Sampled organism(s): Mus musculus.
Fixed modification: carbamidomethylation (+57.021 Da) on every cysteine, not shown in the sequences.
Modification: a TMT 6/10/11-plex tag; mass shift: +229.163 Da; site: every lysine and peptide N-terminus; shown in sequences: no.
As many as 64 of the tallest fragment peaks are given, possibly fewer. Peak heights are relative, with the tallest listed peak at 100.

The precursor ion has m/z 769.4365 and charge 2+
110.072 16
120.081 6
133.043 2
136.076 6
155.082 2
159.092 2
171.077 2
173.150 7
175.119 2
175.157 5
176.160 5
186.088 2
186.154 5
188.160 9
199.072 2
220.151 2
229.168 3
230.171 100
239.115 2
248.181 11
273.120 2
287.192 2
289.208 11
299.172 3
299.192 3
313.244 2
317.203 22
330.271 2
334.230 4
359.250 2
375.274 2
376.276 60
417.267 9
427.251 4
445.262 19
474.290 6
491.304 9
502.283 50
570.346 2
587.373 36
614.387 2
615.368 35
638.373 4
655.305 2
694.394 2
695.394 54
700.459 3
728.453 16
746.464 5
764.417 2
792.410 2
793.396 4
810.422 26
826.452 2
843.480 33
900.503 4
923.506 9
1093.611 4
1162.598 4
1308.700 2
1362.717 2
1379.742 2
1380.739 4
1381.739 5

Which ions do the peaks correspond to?
376.276 (y1 +K); 491.304 (y2 +N[Deamidated]); 638.373 (y3 +F); 695.394 (y4 +G); 810.422 (y5 +N[Deamidated]); 923.506 (y6 +L); 1093.611 (y8 +GI); 317.203 (b1 +S); 445.262 (b2 +Q); 502.283 (b3 +G); 615.368 (b4 +I); 728.453 (b5 +L); 843.480 (b6 +N[Deamidated]); 900.503 (b7 +G); 1162.598 (b9 +FN[Deamidated]); 359.250 (y1-NH3); 793.396 (y5-NH3); 427.251 (b2-H2O); 826.452 (b6-NH3); 289.208 (a1); 417.267 (a2); 474.290 (a3); 587.373 (a4); 700.459 (a5); 186.088 (internal QG); 299.172 (internal QGI); 120.081 (imm. F); 230.171 (whole tag)

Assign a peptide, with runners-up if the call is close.
1. SQGILN[Deamidated]GFN[Deamidated]K, very strong

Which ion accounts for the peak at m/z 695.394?
The identity of the m/z 695.394 peak is y4: the last 4 residues (GFNK), charge 1+.

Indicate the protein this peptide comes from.
Protein unc-93 homolog B1 (Unc93b1, Q8VCW4), residues 264 to 273.

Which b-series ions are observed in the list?
b1, b2, b3, b4, b5, b6, b7 and b9.

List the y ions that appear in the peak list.
y1, y2, y3, y4, y5, y6 and y8.